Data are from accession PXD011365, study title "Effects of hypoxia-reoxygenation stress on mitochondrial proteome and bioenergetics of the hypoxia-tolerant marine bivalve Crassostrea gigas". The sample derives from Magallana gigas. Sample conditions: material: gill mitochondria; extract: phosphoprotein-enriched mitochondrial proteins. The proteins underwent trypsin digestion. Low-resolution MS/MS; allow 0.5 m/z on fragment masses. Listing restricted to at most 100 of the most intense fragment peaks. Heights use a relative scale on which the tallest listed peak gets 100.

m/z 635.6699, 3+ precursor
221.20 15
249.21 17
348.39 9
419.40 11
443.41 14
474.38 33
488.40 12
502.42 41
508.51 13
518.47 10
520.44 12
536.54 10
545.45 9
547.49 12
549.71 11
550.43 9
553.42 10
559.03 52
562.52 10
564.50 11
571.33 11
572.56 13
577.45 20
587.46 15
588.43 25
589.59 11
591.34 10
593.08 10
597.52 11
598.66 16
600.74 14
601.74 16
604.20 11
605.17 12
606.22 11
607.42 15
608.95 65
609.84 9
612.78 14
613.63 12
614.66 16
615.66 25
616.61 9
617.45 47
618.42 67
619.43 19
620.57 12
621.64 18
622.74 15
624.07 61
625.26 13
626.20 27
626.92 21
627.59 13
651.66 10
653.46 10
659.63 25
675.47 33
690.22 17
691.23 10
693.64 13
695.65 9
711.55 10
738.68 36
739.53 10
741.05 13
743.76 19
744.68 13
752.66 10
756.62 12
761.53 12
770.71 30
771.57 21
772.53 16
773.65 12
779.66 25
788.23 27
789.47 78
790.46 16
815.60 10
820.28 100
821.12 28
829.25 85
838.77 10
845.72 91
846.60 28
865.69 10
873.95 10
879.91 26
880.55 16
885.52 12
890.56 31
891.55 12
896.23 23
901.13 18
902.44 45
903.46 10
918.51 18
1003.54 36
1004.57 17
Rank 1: TFVATLQEIINSNPETK
Certainty: 99%
Elemental formula: C84H137N21O29
Calculated monoisotopic mass: 1903.9891 Da
Explained intensity: 31%
Bonds covered: 11 of 16
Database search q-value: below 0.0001
Residues the ladder does not order: T1-F2, L6-Q7, P14-K17
Fragment assignments: 474.38 -> y_4 | 588.43 -> y_5 | 675.47 -> y_6 | 789.47 -> y_7 | 508.51 -> y_9^2 | 693.64 -> y_12^2 | 779.66 -> y_14^2 | 829.25 -> y_15^2 | 249.21 -> b_2 | 419.40 -> b_4 | 520.44 -> b_5 | 761.53 -> b_7 | 890.56 -> b_8 | 1003.54 -> b_9 | 502.42 -> b_9^2 | 559.03 -> b_10^2 | 659.63 -> b_12^2 | 571.33 -> y_5-NH3 | 221.20 -> a_2 | 902.44 -> y_16^2 or y_8 | 589.59 -> y_5 13C | 790.46 -> y_7 13C | 891.55 -> b_8 13C | 1004.57 -> b_9 13C